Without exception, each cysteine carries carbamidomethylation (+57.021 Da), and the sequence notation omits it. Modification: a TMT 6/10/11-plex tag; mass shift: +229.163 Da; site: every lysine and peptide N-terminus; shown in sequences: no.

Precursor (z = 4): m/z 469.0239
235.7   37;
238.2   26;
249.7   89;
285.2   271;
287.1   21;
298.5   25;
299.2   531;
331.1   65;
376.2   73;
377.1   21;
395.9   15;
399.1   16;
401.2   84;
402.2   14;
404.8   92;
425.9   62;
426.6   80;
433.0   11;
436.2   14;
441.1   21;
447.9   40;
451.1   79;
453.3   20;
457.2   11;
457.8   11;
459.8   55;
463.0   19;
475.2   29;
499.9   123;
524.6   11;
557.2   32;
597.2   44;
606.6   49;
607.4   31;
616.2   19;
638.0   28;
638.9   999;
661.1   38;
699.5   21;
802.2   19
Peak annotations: y2++ 238.2 | b3++ 249.7 | b1 287.1 | b4++ 299.2 | y3++ 331.1 | y1 376.2 | y1 iso1 377.1 | b2 401.2 | b2 iso1 402.2 | y2 475.2 | b8++ 557.2 | b4 597.2 | b9++ 606.6 | y8++ 638.9
Call: GNPVPQQYVWVK (very high, 99%)
Modifications: only the fixed ones
Formula: C83[13C]8H139N19[15N]2O21
Monoisotopic mass: 1872.0663 Da
Share of listed intensity explained: 64%
Bond coverage: 8 of 11
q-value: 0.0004
Taxon: Mus musculus

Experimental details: Sampled organism(s): Mus musculus. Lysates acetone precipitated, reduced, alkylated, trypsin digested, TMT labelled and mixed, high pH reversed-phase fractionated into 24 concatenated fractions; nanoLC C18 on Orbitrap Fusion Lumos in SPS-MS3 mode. The proteins underwent trypsin digestion. Ion dissociation was performed by CID. Low-resolution MS/MS; allow 0.5 m/z on fragment masses.